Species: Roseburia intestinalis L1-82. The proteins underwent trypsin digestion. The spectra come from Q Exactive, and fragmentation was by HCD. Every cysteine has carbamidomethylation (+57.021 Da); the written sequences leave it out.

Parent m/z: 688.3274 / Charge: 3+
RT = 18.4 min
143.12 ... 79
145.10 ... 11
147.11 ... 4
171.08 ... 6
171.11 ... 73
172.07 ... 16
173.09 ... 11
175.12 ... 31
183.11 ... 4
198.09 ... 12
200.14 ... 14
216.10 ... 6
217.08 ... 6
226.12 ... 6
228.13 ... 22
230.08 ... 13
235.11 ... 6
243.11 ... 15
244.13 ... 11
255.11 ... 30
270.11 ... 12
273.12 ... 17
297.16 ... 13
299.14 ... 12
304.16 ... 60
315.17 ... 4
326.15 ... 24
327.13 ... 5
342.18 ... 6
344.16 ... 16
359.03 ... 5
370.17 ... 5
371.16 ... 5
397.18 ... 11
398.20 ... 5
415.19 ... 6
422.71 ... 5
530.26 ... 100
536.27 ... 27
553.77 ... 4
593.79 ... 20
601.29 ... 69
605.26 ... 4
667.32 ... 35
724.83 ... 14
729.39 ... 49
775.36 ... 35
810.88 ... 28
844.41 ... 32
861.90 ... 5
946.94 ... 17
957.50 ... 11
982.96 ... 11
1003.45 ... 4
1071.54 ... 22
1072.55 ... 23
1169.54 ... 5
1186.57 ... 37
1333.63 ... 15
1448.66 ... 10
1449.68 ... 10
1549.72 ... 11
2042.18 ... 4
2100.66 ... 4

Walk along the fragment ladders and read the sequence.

Given a precursor m/z of 688.3274 and a charge of 3+, the neutral mass equals 2061.960 Da.

From the C-terminus, the y series, with water plus one proton (19.018) as its origin:
y1 175.12: +156.10 = R
y2 304.16: +129.04 = E
y4 530.26: +226.10 = a gap that could be E + P
y5 601.29: +71.03 = A
y6 729.39: +128.10 = K
y7 844.41: +115.02 = D
y8 957.50: +113.09 = L/I
y9 1071.54: +114.04 = N
y10 1186.57: +115.03 = D
y11 1333.63: +147.06 = F
y12 1448.66: +115.03 = D
y13 1549.72: +101.06 = T
End of the y ladder to MH+: 513.25 = residues not identified by this step

b-ion series, N-terminus onward, starting at 1.007 (a proton):
b2 171.11: +170.10 = a gap that could be A + V, or G + L/I
b3 228.13: +57.02 = G
b4 342.18: +114.05 = N

Between the cleavages of b 342.18 and y 1549.72, by the precursor mass: 172.07 = a gap that could be A + T

That gives [170.10 Da]GN[172.07 Da]TDFDNLDKA[226.10 Da]ER; these steps do not settle the rest. L stands for leucine or isoleucine, which have the same mass.

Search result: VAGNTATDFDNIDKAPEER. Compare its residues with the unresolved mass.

- VA: calculated 170.106, observed 170.10
- TA: calculated 172.085, observed 172.07
- PE: calculated 226.095, observed 226.10
Peptide mass: 2061.960 Da (calculated).

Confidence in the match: 99%
Fragment assignments:
y4	530.26
a2	143.12
b2	171.11
y5	601.29
y2	304.16
y6	729.39
y10	1186.57
y11++	667.32
y13++	775.36
y7	844.41
y1	175.12
internal GNT-H2O	255.11
y14++	810.88
y9++	536.27
y9 isotope	1072.55
y9	1071.54
b3	228.13
y10++	593.79
y17++	946.94
internal GNT	273.12
internal AGNT	344.16
internal GN	172.07
y11	1333.63
internal AGN	243.11
y12++	724.83
a3	200.14
internal DN	230.08
internal NT-H2O	198.09
internal TA-CO	145.10
y8	957.50
internal DK	244.13
y13	1549.72
internal TA	173.09
y12	1448.66
internal TD	217.08
y3-H2O	415.19
b4	342.18
internal NT	216.10
y7++	422.71
y10-NH3	1169.54
internal DKA	315.17